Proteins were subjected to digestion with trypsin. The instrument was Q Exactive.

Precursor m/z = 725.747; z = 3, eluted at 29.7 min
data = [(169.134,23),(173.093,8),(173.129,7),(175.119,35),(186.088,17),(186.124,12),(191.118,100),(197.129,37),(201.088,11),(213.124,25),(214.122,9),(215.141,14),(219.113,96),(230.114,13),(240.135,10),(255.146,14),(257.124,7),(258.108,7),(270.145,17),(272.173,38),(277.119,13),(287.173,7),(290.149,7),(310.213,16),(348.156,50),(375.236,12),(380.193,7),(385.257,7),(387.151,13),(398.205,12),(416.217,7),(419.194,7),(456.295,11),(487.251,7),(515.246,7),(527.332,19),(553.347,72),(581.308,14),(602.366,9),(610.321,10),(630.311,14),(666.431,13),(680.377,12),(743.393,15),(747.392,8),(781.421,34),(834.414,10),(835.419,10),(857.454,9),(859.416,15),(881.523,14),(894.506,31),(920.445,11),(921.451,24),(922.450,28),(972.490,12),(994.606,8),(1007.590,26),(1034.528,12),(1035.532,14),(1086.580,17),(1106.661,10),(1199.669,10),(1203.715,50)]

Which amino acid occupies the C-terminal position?
That is arginine (R).

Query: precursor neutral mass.
First m/z − 1.00728, then × 3: 2174.219 Da.

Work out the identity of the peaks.
175.119 -> y1, 230.114 -> b2, 290.149 -> y2, 310.213 -> internal IPV, 487.251 -> b4, 581.308 -> y4, 602.366 -> y10^2, 680.377 -> y5, 781.421 -> y6, 859.416 -> b8, 894.506 -> y7, 972.490 -> b9, 1007.590 -> y8, 1106.661 -> y9, 1203.715 -> y10

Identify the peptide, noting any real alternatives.
TQKEGDSIIPVIITVYKDR, 0.90

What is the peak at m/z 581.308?
m/z 581.308: y4, the last 4 residues (YKDR), charge 1+.

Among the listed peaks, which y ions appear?
y1, y2, y4, y5, y6, y7, y8, y9 and y10.

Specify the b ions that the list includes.
b2, b4, b8 and b9.